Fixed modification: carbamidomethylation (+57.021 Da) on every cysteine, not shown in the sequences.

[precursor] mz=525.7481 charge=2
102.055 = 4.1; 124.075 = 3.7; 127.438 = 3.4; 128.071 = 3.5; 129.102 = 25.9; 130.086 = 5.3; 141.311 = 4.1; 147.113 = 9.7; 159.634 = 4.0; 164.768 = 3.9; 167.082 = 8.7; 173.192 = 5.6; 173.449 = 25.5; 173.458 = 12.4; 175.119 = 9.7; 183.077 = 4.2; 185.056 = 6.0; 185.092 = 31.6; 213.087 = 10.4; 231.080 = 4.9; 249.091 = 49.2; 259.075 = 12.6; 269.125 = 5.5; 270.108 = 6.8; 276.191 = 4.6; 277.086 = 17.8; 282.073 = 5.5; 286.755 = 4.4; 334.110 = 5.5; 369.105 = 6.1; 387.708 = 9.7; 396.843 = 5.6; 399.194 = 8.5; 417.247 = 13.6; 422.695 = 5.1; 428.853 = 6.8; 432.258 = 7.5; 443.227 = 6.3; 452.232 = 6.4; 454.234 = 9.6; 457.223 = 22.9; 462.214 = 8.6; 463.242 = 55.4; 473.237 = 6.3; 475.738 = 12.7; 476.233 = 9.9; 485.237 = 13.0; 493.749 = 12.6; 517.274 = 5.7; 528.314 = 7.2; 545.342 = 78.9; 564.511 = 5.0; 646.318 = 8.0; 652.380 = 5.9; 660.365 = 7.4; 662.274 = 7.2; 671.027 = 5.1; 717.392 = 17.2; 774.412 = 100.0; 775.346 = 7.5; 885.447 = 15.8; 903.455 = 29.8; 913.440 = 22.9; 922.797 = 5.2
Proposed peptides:
  M(+15.99)EGGDLREK [almost certain]
PTMs: oxidation on M1 | Calculated mass: 1049.4812 Da | Mass error: +0.5 ppm | Bond coverage: 8 of 8 | Source protein: Isoleucine--tRNA ligase (ileS, Q8RH47) | Observed mass: 1049.482 Da
Fragment ions: 774.412 is y7, 545.342 is y4, 249.091 is a2, 903.455 is y8, 129.102 is y1-H2O, 277.086 is b2, 717.392 is y6, 885.447 is y8-H2O, 259.075 is b2-H2O, 493.749 is precursor-CH4SO++, 213.087 is b2-CH4SO, 147.113 is y1, 387.708 is y7++, 432.258 is y3, 775.346 is b7, 660.365 is y5, 528.314 is y4-NH3, 270.108 is b3-CH4SO, 452.232 is y8++, 443.227 is y8-H2O++, 334.110 is b3, 130.086 is y1-NH3, 102.055 is immonium E

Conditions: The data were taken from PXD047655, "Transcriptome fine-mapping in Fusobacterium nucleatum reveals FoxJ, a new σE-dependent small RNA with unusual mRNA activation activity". Sample origin: Fusobacterium nucleatum subsp. nucleatum ATCC 23726. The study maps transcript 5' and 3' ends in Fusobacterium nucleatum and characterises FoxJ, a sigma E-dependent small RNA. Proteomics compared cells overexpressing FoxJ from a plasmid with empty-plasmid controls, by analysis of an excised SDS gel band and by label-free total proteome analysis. Sample conditions: strain: ATCC 23726; material: cells; genome: NZ_CP028109.1. The protease here was trypsin. The fragmentation method was HCD, and the measurements were made on Orbitrap Fusion.